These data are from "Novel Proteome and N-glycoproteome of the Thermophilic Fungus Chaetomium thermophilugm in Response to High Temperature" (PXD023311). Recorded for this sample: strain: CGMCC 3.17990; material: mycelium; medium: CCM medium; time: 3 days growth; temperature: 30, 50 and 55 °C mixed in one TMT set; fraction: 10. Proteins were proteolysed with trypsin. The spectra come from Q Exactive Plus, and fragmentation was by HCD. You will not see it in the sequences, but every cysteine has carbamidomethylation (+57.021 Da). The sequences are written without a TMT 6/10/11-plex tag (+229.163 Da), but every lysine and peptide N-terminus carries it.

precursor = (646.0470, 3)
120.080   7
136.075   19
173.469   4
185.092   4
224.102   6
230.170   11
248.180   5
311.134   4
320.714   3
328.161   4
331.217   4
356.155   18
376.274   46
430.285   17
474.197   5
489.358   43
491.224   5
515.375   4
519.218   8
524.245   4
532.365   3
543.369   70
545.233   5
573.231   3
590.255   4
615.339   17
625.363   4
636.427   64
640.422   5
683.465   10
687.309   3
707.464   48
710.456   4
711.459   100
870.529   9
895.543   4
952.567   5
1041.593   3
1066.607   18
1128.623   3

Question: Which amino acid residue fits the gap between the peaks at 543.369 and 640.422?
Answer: They sit 97.053 apart, and that matches proline (P) (residue mass 97.053).

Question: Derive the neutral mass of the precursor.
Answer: A neutral mass of 1935.119 Da follows from (m/z − 1.00728) × 3.

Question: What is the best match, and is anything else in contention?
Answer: TVIPAPSGNYAFIK 0.99

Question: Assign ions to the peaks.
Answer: imm F = 120.080 | imm Y = 136.075 | int PS = 185.092 | intact tag = 230.170 | b1 = 331.217 | int PSGN = 356.155 | y1 = 376.274 | b2 = 430.285 | y2 = 489.358 | a3 = 515.375 | int PSGNY = 519.218 | int PAPSGN = 524.245 | b3 = 543.369 | int PSGNYA = 590.255 | y3 = 636.427 | b4 = 640.422 | a5 = 683.465 | y4 = 707.464 | b5 = 711.459 | y5 = 870.529 | b7 = 895.543 | b8 = 952.567 | y7 = 1041.593 | b9 = 1066.607 | y8 = 1128.623

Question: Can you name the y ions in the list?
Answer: y1, y2, y3, y4, y5, y7 and y8.

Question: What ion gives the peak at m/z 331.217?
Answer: The ion b1 gives the peak at m/z 331.217; it corresponds to the first residue (T), charge 1+.